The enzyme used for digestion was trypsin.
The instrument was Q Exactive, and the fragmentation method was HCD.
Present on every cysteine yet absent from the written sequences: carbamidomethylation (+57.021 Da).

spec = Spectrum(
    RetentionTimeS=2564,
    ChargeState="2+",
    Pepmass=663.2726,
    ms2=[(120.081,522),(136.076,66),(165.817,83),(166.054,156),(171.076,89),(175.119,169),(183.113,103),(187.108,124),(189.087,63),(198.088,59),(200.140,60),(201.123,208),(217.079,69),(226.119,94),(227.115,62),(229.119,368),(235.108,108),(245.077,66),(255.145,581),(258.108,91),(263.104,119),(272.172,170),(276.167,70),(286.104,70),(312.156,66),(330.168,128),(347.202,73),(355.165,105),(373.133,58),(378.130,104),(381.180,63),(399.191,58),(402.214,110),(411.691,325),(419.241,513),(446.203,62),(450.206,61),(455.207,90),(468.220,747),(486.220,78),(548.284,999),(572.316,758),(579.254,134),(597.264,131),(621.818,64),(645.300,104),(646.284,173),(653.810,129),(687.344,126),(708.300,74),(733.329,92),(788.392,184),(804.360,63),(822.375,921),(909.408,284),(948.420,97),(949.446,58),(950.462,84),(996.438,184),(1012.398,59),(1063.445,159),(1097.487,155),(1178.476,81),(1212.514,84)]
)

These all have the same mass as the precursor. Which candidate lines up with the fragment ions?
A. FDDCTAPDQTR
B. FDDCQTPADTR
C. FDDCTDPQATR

Chosen: C (FDDCTDPQATR).

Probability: 99%
Marked peaks:
ion	m/z
y1	175.12
y2	276.17
y3	347.20
y5	572.32
y6	687.34
y7	788.39
y8	948.42
y9	1063.45
y10	1178.48
b2	263.10
b3	378.13
a2	235.11
immonium F	120.08